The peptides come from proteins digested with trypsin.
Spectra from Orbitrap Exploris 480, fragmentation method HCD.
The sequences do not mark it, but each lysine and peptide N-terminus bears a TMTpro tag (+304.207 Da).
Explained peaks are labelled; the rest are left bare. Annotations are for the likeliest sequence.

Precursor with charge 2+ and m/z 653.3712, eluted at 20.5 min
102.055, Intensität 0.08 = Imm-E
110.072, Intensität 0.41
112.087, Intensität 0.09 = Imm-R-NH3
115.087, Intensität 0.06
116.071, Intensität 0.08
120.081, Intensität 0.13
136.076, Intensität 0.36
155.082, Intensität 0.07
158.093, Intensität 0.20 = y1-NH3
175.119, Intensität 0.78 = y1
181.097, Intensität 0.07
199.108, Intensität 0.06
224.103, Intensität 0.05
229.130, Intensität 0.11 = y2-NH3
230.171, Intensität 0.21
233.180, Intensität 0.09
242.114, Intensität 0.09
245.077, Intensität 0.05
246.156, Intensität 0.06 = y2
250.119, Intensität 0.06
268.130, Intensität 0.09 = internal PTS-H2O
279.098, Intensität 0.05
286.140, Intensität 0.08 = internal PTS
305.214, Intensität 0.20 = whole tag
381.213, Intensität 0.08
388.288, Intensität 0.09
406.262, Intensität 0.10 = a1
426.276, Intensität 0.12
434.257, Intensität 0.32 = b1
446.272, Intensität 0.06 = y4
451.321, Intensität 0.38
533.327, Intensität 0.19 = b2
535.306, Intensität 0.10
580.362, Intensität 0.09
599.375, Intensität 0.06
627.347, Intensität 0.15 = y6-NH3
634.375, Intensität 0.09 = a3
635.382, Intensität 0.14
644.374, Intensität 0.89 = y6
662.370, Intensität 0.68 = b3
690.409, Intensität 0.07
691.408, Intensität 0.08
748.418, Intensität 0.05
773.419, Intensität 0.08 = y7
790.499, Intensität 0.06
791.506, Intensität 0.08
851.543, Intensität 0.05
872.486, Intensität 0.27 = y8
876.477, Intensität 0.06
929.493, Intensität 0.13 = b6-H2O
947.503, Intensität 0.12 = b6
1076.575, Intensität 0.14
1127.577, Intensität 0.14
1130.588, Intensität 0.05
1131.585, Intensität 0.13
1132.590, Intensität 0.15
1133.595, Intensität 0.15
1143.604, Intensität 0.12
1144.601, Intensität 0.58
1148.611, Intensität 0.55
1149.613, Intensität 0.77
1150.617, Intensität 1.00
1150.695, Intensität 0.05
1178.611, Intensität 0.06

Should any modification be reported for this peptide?
No.

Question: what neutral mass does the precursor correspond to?
1304.728 Da, calculated as (m/z − 1.00728) × 2.

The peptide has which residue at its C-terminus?
Arginine [R].

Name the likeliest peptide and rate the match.
EVEPTSIAR
Match confidence: confident
Runners-up: -

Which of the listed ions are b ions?
b1, b2, b3 and b6.

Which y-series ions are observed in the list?
y1, y2, y4, y6, y7 and y8.

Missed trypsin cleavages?
Zero missed sites.

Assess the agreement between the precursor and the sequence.
Compared with the calculated m/z (653.3703), the error amounts to +1.4 ppm.